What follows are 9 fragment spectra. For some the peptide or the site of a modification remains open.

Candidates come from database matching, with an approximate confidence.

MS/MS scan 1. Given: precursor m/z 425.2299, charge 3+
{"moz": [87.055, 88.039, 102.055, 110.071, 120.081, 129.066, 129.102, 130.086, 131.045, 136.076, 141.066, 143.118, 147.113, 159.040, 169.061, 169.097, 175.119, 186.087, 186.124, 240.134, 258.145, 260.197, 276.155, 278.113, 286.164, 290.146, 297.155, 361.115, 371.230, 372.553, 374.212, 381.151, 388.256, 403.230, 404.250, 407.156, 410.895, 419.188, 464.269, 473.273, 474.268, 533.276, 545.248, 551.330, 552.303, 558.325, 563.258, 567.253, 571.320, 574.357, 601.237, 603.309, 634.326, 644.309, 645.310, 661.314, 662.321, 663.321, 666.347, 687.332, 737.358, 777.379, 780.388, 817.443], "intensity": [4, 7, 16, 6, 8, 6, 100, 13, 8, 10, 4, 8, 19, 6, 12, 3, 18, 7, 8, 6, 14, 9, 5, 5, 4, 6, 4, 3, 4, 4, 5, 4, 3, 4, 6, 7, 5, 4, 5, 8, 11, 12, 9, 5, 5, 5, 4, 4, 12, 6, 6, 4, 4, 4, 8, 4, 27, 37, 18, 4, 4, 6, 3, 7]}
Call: [+42.0106]-DGLKNEGLKEK picked at isotope +1
Certainty: 0.99
Not ruled out: none in contention
Molecular formula: C54H93N15O20 | Calculated monoisotopic mass: 1271.6721 Da | Precursor neutral mass: 1272.668 Da (M+1 peak)
Assignments: 87.055: imm(N), 88.039: imm(D), 102.055: imm(E), 129.102: y1-H2O, 130.086: y1-NH3, 147.113: y1, 258.145: y2-H2O, 276.155: y2, 372.553: y10(3+), 404.250: y3, 464.269: y8-H2O(2+), 473.273: y8(2+), 558.325: y10(2+), 574.357: y5, 817.443: y7

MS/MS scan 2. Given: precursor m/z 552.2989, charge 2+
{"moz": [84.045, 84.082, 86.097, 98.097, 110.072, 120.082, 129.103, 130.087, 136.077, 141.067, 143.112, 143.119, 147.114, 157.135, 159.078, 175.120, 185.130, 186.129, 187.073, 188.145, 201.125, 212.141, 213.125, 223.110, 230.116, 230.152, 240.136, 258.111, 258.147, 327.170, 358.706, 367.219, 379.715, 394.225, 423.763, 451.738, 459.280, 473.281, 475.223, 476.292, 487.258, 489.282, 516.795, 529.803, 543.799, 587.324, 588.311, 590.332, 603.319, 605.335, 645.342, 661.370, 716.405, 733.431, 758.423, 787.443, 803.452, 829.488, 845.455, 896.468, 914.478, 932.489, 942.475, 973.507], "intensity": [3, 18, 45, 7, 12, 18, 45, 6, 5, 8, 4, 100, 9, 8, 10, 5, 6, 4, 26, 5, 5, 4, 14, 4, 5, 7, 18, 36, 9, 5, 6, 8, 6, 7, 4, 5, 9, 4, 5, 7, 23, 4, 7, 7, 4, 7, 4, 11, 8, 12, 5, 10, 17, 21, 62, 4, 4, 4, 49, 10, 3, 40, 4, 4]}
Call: none found
Precursor neutral mass: 1102.583 Da

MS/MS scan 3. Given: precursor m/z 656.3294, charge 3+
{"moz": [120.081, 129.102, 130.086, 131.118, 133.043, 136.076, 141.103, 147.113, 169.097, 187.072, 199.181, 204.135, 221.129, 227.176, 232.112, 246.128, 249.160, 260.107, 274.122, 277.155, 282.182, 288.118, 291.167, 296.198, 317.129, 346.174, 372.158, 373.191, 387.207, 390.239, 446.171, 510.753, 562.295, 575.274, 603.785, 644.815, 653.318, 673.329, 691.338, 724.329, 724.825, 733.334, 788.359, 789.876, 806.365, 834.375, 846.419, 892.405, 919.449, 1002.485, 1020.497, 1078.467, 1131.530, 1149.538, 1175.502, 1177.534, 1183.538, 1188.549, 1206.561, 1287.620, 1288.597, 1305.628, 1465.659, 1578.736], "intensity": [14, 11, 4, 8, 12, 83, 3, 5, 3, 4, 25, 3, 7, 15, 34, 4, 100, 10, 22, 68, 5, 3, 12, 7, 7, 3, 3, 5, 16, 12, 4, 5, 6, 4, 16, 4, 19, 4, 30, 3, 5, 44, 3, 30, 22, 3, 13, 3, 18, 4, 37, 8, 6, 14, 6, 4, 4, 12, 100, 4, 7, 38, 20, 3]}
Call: not identified
Precursor neutral mass: 1965.966 Da

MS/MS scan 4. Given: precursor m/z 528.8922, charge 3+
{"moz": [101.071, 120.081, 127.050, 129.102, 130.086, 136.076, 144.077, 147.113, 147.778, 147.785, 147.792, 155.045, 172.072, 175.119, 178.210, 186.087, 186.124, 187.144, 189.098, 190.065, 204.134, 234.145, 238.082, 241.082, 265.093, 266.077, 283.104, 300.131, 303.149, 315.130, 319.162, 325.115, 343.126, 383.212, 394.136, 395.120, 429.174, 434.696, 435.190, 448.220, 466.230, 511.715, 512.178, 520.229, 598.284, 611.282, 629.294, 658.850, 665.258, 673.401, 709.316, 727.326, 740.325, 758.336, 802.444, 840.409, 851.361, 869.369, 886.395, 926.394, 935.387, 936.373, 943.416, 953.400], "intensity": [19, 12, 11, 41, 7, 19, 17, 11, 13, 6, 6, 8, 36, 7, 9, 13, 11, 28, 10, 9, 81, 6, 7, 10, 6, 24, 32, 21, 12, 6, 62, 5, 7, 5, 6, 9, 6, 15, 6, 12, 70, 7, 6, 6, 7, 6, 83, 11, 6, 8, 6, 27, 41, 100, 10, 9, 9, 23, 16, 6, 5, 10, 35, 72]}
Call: unknown
Precursor neutral mass: 1583.655 Da

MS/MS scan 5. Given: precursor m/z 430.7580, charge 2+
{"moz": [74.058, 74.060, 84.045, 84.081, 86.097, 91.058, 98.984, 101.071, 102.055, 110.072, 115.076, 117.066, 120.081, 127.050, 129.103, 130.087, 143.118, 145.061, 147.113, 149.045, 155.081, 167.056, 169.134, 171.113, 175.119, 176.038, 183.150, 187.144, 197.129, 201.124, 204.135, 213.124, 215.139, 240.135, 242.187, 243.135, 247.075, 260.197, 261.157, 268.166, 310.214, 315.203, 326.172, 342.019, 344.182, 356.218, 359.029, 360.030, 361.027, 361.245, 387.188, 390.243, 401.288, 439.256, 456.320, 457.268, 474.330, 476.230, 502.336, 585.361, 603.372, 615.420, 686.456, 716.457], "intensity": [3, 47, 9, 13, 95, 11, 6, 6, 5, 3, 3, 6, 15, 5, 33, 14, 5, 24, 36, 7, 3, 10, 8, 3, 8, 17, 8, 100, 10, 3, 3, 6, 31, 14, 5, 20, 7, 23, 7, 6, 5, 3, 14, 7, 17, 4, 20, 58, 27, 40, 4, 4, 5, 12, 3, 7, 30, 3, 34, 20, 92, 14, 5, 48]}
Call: [+42.0106]-TLEITLK picked at isotope +1
Certainty: 0.90
Not ruled out: none in contention
Molecular formula: C39H70N8O13 | Calculated monoisotopic mass: 858.5062 Da | Precursor neutral mass: 859.501 Da (M+1 peak)
Assignments: 74.060: imm(T), 84.045: imm(E-H2O), 84.081: imm(K-NH3), 86.097: imm(L/I), 102.055: imm(E), 129.103: y1-H2O, 130.087: y1-NH3, 147.113: y1, 242.187: y2-H2O, 260.197: y2, 326.172: internal EIT-H2O, 344.182: internal EIT, 356.218: internal LEI, 361.245: y3, 456.320: y4-H2O, 457.268: internal LEIT, 474.330: y4, 585.361: y5-H2O, 603.372: y5, 716.457: y6

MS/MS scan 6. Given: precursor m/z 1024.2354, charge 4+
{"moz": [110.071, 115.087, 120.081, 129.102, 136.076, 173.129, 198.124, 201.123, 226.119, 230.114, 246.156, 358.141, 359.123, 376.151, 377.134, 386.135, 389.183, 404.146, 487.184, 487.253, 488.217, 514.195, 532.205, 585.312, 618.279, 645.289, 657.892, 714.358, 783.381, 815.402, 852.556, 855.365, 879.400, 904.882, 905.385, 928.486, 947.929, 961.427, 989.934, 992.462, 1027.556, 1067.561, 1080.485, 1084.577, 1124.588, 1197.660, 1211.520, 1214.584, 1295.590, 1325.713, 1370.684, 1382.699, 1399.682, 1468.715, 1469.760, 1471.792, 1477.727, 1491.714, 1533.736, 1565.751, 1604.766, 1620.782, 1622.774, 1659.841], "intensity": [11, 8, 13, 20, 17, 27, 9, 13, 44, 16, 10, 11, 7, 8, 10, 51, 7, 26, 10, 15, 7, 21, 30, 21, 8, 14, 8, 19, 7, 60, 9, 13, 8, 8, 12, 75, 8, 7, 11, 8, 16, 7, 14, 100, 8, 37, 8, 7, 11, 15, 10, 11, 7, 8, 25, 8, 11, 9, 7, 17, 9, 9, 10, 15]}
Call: no peptide assigned
Precursor neutral mass: 4092.912 Da

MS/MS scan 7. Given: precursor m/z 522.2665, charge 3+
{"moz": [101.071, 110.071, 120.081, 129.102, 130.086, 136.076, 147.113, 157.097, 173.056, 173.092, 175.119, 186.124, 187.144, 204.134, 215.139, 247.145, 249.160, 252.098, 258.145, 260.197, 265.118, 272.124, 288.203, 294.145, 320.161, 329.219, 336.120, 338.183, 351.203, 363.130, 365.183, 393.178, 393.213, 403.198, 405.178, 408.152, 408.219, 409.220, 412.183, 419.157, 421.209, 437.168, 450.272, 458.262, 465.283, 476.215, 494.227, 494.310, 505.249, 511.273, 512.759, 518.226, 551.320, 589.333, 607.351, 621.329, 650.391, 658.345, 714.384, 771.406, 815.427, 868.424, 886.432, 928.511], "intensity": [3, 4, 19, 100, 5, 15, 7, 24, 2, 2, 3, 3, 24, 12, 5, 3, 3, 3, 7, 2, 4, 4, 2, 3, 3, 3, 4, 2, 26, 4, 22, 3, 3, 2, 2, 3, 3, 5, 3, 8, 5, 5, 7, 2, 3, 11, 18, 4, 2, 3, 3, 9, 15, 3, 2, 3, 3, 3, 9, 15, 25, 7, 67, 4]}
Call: no peptide assigned
Precursor neutral mass: 1563.778 Da

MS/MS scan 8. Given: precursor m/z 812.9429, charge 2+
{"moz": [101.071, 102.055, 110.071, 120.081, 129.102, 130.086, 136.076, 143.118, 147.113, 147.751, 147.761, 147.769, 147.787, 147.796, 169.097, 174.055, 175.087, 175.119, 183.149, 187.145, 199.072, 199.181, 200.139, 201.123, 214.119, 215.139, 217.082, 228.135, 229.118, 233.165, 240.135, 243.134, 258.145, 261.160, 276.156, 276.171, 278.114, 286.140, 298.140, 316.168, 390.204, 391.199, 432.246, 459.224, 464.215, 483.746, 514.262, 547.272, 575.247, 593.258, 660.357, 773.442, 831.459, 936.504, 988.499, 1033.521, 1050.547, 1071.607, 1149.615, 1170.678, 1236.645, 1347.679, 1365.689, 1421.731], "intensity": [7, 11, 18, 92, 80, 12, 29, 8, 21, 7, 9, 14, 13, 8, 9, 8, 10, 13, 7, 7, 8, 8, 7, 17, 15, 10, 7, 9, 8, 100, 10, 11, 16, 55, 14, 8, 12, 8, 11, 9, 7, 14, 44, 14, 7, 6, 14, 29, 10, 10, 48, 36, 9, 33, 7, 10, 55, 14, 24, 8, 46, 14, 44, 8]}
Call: no confident match
Precursor neutral mass: 1623.871 Da

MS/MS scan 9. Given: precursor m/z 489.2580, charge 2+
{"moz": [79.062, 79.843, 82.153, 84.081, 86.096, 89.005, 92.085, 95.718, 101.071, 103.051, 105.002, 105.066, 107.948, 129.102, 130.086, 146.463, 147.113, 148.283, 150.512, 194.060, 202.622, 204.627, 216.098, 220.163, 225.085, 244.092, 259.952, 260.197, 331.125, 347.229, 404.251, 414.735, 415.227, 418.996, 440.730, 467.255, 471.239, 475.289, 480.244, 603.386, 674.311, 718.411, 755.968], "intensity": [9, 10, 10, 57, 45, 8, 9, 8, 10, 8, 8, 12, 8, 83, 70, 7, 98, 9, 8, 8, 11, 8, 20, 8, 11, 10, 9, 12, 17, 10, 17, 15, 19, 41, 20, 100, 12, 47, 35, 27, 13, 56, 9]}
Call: [+42.0106]-SQDKAGSIK picked at isotope +2
Certainty: 0.85
Not ruled out: [+42.0106]-SQ[+0.9840]DKAGSIK picked at isotope +1 (0.05)
A deamidated peptide is hard to tell from a heavier isotope of the unmodified one.
Molecular formula: C40H70N12O16 | Calculated monoisotopic mass: 974.5033 Da | Precursor neutral mass: 976.501 Da (M+2 peak)
Assignments (first sequence): 84.081: imm(K-NH3), 86.096: imm(L/I), 101.071: imm(Q), 129.102: y1-H2O, 130.086: y1-NH3, 147.113: y1, 216.098: internal AGS, 244.092: internal QD, 260.197: y2, 347.229: y3, 404.251: y4, 414.735: y8-H2O(2+), 415.227: y8-NH3(2+), 475.289: y5, 603.386: y6, 718.411: y7

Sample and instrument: Sampled organism(s): Borreliella burgdorferi. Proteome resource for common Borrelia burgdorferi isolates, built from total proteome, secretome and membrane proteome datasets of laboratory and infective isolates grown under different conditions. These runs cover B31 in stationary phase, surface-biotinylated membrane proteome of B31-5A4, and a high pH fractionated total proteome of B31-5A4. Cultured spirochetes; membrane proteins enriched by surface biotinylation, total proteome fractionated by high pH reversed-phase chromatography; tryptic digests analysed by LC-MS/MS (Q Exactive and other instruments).